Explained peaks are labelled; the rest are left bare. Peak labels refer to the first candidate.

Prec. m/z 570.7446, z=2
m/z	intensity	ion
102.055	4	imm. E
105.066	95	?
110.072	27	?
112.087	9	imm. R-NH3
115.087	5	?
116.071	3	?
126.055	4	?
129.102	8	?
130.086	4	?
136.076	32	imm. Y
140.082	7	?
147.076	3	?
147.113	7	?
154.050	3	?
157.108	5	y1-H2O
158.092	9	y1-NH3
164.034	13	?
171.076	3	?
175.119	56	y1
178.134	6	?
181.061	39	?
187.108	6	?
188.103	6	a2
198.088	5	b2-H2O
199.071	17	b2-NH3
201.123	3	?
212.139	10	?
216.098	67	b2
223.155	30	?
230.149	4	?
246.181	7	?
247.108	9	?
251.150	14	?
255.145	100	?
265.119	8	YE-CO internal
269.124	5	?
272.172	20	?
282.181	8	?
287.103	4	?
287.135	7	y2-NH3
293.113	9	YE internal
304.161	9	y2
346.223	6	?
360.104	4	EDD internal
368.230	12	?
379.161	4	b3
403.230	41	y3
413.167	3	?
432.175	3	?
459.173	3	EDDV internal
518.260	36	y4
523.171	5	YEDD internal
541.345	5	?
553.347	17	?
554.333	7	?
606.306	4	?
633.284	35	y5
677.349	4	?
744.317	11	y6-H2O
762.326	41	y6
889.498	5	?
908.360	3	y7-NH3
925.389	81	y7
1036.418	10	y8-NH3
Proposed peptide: SQYEDDVER
Posterior probability: 99%
Mods: none; Calculated mass: 1139.4731 Da; Precursor error: +1.4 ppm; Bond coverage: 7 of 8; Measured neutral mass: 1139.475 Da; Peptide ends: one end was not made by the enzyme; Stretches of unproven order: S1-Q2

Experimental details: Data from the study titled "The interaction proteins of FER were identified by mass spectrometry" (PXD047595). Sample origin: Arabidopsis thaliana. Bead-bound IP proteins denatured in GdmCl, filter-aided (10 kDa) trypsin digestion, C18 StageTip desalting; nano-LC C18 90 min gradient on Q Exactive Plus, top-20 DDA HCD. The protease here was trypsin. Instrument: Q Exactive Plus, HCD.